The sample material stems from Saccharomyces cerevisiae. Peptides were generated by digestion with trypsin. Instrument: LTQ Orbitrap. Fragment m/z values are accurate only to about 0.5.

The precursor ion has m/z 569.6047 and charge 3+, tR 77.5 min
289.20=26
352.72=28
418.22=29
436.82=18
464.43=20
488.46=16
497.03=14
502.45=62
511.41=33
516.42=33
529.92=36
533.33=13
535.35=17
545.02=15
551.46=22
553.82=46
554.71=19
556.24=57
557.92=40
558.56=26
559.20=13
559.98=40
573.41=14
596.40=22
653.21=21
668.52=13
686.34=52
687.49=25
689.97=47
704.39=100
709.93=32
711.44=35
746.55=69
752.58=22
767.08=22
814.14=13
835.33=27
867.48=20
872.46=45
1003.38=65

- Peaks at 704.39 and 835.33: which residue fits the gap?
  Measured gap 130.94 versus residue mass 131.04: a match to methionine (M).

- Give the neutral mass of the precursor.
  The m/z less the proton mass (1.00728), all multiplied by 3, is 1705.792 Da.

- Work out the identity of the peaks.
  289.20 (y2); 516.42 (y4); 573.41 (y5); 704.39 (y6); 352.72 (y6 2+); 835.33 (y7); 418.22 (y7 2+); 511.41 (y8 2+); 689.97 (y11 2+); 686.34 (b6); 872.46 (b7); 436.82 (b7 2+); 1003.38 (b8); 502.45 (b8 2+); 596.40 (b10 2+); 653.21 (b11 2+); 709.93 (b12 2+); 767.08 (b13 2+); 687.49 (b6 13C)

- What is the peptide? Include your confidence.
  AKEEDIWMMGNINR
Chance of being right: 0.99

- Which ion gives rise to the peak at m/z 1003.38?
  That's b8 at m/z 1003.38, in other words the first 8 residues (AKEEDIWM), charge 1+.

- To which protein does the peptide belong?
  18S rRNA aminocarboxypropyltransferase (TSR3, Q12094), residues 224 to 237.

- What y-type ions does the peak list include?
  y2, y4, y5, y6, y7, y8 and y11.

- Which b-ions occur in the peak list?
  b6, b7, b8, b10, b11, b12 and b13.